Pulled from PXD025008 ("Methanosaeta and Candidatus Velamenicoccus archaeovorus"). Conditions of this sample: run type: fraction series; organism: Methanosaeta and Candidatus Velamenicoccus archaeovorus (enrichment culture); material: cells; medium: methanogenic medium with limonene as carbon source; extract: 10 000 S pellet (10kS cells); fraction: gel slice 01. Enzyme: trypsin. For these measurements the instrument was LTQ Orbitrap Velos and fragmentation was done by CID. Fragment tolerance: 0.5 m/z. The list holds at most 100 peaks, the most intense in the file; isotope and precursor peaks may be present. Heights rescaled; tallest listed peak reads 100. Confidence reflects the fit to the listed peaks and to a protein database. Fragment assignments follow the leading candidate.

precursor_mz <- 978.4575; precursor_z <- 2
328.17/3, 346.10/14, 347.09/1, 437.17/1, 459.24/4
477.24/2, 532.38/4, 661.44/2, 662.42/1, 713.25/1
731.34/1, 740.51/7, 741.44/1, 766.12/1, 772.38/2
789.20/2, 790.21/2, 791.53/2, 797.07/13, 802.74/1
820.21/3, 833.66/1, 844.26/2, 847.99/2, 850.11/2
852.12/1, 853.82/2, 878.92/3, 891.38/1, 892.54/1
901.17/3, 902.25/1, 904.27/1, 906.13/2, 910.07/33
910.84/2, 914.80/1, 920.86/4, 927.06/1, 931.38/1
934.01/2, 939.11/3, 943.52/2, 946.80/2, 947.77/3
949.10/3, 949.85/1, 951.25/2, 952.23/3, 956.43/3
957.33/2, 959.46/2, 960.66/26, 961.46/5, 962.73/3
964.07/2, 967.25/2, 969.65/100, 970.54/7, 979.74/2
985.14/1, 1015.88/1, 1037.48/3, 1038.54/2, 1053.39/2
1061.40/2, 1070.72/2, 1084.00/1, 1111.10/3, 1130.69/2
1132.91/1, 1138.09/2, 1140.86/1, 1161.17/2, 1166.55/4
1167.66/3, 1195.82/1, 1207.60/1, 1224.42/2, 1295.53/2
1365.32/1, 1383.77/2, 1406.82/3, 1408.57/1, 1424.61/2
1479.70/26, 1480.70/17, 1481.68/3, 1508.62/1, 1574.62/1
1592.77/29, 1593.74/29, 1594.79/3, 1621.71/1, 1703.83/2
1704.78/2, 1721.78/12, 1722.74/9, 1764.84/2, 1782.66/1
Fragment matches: 532.38: y5; 1037.48: y9; 1166.55: y10 +E; 1479.70: y13 +PSE; 740.51: y13^2; 1592.77: y14 +I; 797.07: y14^2; 1721.78: y15 +E; 910.07: y16^2 +P; 1424.61: b12; 1703.83: y15-H2O; 346.10: b3-H2O; 459.24: b4-H2O; 969.65: p-H2O^2; 1038.54: y9 M+1; 1480.70: y13 M+1; 1593.74: y14 M+1; 1722.74: y15 M+1
First choice: HPEIPSEEFTQESQAAR
Conf.: 99%
Molecular formula: C83H126N24O31 | Precursor mass error: -0.8 ppm | Backbone bonds with an ion: 7 of 16 | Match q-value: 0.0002 | Residues the ladder does not order: P5-E7, F9-E12, S13-R17